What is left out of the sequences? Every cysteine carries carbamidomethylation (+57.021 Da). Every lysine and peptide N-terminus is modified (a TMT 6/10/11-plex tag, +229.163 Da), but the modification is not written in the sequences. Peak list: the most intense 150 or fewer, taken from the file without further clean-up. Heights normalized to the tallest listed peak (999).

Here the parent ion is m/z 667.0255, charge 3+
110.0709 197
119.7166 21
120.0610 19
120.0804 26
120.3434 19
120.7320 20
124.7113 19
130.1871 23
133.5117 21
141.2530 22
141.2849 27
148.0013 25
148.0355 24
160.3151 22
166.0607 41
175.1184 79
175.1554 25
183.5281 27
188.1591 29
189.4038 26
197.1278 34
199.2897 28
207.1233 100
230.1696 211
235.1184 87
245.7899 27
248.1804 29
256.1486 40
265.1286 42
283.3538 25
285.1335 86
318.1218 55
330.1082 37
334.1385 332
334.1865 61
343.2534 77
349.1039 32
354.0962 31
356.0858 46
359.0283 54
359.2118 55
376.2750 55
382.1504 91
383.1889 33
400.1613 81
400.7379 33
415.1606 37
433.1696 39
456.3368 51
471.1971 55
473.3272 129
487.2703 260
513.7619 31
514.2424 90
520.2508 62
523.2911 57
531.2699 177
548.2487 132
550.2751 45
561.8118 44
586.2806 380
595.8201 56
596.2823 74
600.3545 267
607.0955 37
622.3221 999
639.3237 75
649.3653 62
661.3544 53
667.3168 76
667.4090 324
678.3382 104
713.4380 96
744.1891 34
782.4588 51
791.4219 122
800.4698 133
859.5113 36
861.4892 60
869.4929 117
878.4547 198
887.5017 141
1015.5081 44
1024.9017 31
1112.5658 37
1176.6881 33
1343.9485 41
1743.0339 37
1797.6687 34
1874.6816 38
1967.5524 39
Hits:
#1 EQLLSSPHSLFPVCR - high
Chemical formula: C86[13C]4H144N23[15N]O25S
Calculated mass: 1998.0560 Da
Mass error: -0.7 ppm
Backbone bonds with an ion: 12 of 14
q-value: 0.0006
Identified fragments:
- 110.0709: imm(H)
- 120.0804: imm(F)
- 175.1184: y_1
- 230.1696: intact tag
- 318.1218: y_2-17
- 359.2118: b_1
- 487.2703: b_2
- 514.2424: y_4-17
- 531.2699: y_4
- 595.8201: b_9-18^2
- 600.3545: b_3
- 661.3544: precursor-17^3
- 678.3382: y_5
- 713.4380: b_4
- 782.4588: b_5-18
- 791.4219: y_6
- 800.4698: b_5
- 859.5113: a_6
- 869.4929: b_6-18
- 878.4547: y_7
- 887.5017: b_6
- 1015.5081: y_8
- 1112.5658: y_9

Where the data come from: The protein sample was treated with trypsin for digestion. Instrument: Orbitrap Fusion Lumos.